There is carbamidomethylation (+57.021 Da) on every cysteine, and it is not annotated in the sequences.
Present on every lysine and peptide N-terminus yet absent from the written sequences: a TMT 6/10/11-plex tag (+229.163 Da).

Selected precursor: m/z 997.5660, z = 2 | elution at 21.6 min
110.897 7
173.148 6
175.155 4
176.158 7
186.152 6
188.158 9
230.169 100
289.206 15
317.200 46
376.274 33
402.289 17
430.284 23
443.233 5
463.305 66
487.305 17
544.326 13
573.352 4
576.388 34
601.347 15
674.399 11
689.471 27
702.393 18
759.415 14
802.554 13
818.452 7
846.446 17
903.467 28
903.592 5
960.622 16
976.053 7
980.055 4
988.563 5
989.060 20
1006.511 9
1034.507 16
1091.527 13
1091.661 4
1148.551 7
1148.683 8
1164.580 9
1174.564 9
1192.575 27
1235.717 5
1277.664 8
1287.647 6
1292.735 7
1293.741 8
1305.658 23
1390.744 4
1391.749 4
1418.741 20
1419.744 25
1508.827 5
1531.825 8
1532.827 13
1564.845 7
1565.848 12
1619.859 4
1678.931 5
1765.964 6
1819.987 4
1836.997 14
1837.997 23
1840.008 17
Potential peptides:
* SLGGGTGSGMGTLLISK (85%)
* SLGGGTGSGMGTLLLSK (15%)
Modifications: only the fixed ones
Molecular formula: C80[13C]8H154N20[15N]2O27S
Theoretical neutral mass: 1993.1284 Da
Precursor mass error: -5.5 ppm
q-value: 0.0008
Precursor neutral mass: 1993.117 Da
Cleavage: one end was not made by the enzyme
Order not shown by the fragments: none
Peak assignments for the first candidate: 230.169 is cleaved tag, 289.206 is a1, 317.200 is b1, 376.274 is y1, 402.289 is a2, 430.284 is b2, 463.305 is y2, 487.305 is b3, 544.326 is b4, 573.352 is a5, 576.388 is y3, 601.347 is b5, 674.399 is a6, 689.471 is y4, 702.393 is b6, 759.415 is b7, 802.554 is y5, 818.452 is a8, 846.446 is b8, 903.467 is b9, 960.622 is y7, 988.563 is parent-H2O 2+, 989.060 is parent-NH3 2+, 1006.511 is a10, 1034.507 is b10, 1091.527 is b11, 1091.661 is y8, 1148.683 is y9, 1164.580 is a12, 1174.564 is b12-H2O, 1192.575 is b12, 1235.717 is y10, 1277.664 is a13, 1287.647 is b13-H2O, 1292.735 is y11, 1293.741 is y11 isotope, 1305.658 is b13, 1390.744 is a14, 1391.749 is a14 isotope, 1418.741 is b14, 1419.744 is b14 isotope, 1531.825 is b15, 1532.827 is b15 isotope, 1564.845 is y15, 1565.848 is y15 isotope

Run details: The digesting enzyme was trypsin. Fragmentation mode: HCD.